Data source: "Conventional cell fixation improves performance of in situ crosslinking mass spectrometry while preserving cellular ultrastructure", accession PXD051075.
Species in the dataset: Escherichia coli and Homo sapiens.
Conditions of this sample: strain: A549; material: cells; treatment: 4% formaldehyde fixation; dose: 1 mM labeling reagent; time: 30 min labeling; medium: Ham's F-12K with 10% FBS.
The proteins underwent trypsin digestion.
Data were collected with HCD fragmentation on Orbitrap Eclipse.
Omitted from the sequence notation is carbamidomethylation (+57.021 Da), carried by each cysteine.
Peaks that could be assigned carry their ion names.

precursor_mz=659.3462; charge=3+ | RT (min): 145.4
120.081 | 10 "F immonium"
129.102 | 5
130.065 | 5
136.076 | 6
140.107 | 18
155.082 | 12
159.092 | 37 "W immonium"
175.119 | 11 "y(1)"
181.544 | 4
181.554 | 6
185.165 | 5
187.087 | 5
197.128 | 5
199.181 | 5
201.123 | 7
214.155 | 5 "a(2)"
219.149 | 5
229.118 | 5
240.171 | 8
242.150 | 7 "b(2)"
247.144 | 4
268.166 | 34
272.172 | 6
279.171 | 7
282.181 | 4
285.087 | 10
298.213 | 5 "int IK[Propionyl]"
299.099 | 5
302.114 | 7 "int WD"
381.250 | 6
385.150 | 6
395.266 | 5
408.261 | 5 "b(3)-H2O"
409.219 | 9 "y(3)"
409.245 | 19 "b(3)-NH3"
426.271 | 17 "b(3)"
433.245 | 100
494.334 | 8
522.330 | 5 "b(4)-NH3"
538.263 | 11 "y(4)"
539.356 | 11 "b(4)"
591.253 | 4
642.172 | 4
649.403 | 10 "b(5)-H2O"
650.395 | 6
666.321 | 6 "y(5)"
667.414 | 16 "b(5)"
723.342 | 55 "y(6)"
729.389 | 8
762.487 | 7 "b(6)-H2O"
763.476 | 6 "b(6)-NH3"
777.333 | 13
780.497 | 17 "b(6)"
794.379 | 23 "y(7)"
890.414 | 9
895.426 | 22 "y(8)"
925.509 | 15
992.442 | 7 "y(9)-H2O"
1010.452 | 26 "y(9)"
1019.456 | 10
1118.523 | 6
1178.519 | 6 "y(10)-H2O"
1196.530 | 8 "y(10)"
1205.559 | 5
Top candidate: QIK[Propionyl]LQIWDTAGQESFR (90%)
Mass error: +0.2 ppm
Precursor neutral mass: 1975.017 Da
Order taken from the database: Q1-I2, S14-F15